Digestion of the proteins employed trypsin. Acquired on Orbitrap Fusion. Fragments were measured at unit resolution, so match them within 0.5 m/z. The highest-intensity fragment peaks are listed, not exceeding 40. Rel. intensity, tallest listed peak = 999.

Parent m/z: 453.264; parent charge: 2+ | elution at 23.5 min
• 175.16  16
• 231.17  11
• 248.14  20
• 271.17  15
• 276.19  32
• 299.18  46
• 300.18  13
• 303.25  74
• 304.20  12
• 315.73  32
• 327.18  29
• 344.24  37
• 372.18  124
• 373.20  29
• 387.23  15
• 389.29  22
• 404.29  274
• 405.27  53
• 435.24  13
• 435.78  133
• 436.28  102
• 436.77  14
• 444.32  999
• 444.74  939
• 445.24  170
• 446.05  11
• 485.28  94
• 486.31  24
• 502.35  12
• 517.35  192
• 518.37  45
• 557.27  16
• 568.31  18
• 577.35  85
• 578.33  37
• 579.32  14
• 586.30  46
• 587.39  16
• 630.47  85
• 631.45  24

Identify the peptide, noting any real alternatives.
QFILTQR [probable]

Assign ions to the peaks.
| m/z | ion |
|---|---|
| 248.14 | a2+ |
| 276.19 | b2+ |
| 303.25 | y2+ |
| 315.73 | y5++ |
| 372.18 | b3-NH3+ |
| 373.20 | b3-NH3+ isotope |
| 389.29 | b3+ |
| 404.29 | y3+ |
| 405.27 | y3+ isotope |
| 444.32 | p-H2O++ |
| 485.28 | b4-NH3+ |
| 486.31 | b4-NH3+ isotope |
| 517.35 | y4+ |
| 518.37 | y4+ isotope |
| 586.30 | b5-NH3+ |
| 587.39 | b5-NH3+ isotope |
| 630.47 | y5+ |
| 631.45 | y5+ isotope |

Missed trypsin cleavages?
Count: 0.